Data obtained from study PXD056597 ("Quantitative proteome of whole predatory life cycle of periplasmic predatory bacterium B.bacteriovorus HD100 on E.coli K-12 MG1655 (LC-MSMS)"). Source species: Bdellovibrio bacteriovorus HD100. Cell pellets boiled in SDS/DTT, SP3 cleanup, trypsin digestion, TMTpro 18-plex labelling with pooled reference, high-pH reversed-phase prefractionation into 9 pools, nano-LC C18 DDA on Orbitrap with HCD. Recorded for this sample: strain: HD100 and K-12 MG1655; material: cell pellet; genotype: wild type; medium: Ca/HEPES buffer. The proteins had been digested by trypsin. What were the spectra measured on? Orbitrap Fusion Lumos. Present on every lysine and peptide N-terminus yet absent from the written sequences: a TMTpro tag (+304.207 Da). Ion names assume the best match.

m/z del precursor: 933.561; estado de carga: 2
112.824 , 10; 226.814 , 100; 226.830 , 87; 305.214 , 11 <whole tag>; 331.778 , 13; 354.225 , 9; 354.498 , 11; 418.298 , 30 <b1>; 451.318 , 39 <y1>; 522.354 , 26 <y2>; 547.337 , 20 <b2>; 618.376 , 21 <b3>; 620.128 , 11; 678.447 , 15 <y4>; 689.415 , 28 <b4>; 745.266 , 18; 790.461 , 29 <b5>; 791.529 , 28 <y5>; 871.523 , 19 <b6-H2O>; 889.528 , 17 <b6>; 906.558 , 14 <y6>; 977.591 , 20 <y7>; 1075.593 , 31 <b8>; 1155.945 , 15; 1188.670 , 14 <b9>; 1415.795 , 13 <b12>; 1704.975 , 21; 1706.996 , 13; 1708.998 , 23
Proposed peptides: {"LEAATVADLGVAK": 0.99}
Theoretical neutral mass: 1865.1119 Da; Bond coverage: 11 of 12; Taxon: Bdellovibrio bacteriovorus; Neutral mass: 1865.107 Da